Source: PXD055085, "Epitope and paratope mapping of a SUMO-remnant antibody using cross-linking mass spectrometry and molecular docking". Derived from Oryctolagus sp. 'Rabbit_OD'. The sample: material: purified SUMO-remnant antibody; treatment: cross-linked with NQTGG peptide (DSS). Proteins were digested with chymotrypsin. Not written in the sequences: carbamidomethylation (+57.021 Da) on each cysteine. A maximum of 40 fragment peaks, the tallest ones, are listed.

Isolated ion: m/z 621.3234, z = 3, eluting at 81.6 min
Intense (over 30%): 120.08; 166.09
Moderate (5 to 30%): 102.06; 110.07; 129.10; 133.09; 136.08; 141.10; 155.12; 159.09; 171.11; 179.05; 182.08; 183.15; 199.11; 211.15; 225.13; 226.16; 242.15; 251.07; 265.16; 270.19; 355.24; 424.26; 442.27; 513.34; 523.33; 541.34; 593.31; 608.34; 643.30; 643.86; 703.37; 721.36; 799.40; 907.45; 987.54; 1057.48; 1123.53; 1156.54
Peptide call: (+26.02)-SKLSVPTSEWQRGDVF
Certainty: strong, 85%
Alternatives: something else (very weak, 15%)
PTMs: an acetaldehyde adduct on the N-terminus
Theoretical neutral mass: 1860.9370 Da
Bond coverage: 10 of 15
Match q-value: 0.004
Source protein: Immunoglobulin heavy constant mu (IGHM, G1THZ6)
Annotation:
- F immonium, 120.08
- y1, 166.09
- W immonium, 159.09
- b5, 541.34
- y7, 907.45
- b2-NH3, 225.13
- b2, 242.15
- b5-H2O, 523.33
- b3, 355.24
- y6, 721.36
- b14²⁺, 799.40
- b4-H2O, 424.26
- b4, 442.27
- E immonium, 102.06
- y5, 593.31
- internal PT-CO, 171.11
- y9, 1123.53
- y2, 265.16
- internal PT, 199.11
- a5, 513.34